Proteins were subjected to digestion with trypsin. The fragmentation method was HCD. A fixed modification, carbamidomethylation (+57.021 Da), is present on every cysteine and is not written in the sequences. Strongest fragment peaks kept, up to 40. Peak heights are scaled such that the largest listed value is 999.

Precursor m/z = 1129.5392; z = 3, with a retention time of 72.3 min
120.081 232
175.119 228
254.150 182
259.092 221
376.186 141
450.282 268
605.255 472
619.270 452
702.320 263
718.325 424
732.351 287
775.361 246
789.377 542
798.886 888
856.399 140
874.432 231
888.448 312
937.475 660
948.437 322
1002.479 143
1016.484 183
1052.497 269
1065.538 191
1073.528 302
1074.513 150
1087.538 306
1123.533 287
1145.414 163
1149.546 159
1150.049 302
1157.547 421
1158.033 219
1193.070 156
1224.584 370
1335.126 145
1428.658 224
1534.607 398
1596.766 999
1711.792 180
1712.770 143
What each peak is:
m/z 175.12: y1 +R
m/z 450.28: y3 +FK
m/z 937.48: y8
m/z 1052.50: y9 +D
m/z 1123.53: y10 +A
m/z 1224.58: y11 +T
m/z 1596.77: y15
m/z 798.89: y15²⁺
m/z 1711.79: y16 +D
m/z 856.40: y16²⁺
m/z 1149.55: y21²⁺
m/z 254.15: internal PVG
m/z 702.32: internal PVGFWD
m/z 120.08: immonium F
m/z 1150.05: y21²⁺ iso1
Best candidate: AFENELSVQAPVGFWDPAGFTADGSVEDFKR 90%
Calculated monoisotopic mass: 3385.5891 Da
Mass error: +2.0 ppm
Cleavages seen: 9 of 30
Order not fixed by the main ion series: A1-A10, P11-W15, P17-F20, G24-D28, F29-K30